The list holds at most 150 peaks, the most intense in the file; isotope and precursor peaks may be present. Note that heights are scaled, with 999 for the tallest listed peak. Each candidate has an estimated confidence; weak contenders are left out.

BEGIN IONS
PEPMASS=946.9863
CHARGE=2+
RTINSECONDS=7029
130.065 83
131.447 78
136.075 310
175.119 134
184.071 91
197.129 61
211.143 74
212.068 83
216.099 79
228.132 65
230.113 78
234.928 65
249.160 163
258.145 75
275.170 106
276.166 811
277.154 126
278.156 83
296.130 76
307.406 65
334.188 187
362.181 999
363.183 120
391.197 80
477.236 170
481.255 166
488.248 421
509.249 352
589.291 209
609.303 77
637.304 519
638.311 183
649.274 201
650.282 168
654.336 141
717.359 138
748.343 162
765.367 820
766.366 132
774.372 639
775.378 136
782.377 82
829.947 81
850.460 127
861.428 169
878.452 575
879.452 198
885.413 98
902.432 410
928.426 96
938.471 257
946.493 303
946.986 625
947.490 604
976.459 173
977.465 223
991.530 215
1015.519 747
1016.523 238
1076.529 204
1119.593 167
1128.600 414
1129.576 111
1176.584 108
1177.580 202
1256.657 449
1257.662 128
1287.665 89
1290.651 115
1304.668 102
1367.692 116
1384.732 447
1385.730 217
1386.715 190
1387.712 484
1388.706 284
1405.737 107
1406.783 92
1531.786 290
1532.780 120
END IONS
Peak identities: 175.119 -> y1, 276.166 -> y2, 391.197 -> y3, 488.248 -> y4, 589.291 -> y5, 717.359 -> y6, 774.372 -> y7, 902.432 -> y8, 1015.519 -> y9, 1128.600 -> y10, 1256.657 -> y11, 1531.786 -> y13, 362.181 -> b3, 509.249 -> b4, 637.304 -> b5, 765.367 -> b6, 878.452 -> b7, 991.530 -> b8, 1119.593 -> b9, 1304.668 -> b11, 885.413 -> y8-NH3, 1367.692 -> y12-NH3, 748.343 -> b6-NH3, 861.428 -> b7-NH3, 1387.712 -> b12-H2O, 197.129 -> a2, 334.188 -> a3, 481.255 -> a4, 850.460 -> a7, 938.471 -> parent-NH3 2+, 946.986 -> parent 2+, 230.113 -> internal QT, 363.183 -> b3 iso1, 638.311 -> b5 iso1, 766.366 -> b6 iso1, 775.378 -> y7 iso1, 879.452 -> b7 iso1, 947.490 -> parent 2+ iso1, 1016.523 -> y9 iso1, 1257.662 -> y11 iso1, 1388.706 -> b12-H2O iso1, 1532.780 -> y13 iso1
Matches: {"[-17.0265]-QLHFQQILQGQTPDTR": "99%"}
Mods: cyclisation to pyroglutamate on the N-terminus
Formula: C83H129N25O26
Calculated monoisotopic mass: 1891.9541 Da
Mass error: +2.1 ppm
Matched intensity: 72%

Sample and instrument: The biological material was derived from Arabidopsis thaliana. Proteolysis was carried out with trypsin. Analysis was carried out on Q Exactive Plus.